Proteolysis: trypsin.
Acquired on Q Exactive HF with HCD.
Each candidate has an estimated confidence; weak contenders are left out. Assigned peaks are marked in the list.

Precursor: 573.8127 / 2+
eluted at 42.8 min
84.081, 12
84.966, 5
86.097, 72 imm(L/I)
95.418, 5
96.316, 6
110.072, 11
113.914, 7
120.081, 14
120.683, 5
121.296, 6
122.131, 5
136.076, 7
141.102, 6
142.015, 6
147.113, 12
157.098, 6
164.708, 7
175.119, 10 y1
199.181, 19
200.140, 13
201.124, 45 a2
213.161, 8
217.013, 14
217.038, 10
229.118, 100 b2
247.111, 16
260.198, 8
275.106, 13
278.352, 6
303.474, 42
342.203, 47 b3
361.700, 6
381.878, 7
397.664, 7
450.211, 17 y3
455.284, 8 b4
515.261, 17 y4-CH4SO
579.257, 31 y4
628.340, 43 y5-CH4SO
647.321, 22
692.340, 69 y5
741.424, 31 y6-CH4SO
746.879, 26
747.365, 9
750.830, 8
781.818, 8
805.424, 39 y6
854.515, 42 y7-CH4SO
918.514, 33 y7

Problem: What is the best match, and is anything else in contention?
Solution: VELILEQM(ox)R
Conf.: 99%

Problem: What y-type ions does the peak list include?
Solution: y1, y3, y4, y5, y6 and y7.

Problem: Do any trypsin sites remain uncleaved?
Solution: Missed cleavages: none.

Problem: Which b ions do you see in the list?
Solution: b2, b3 and b4.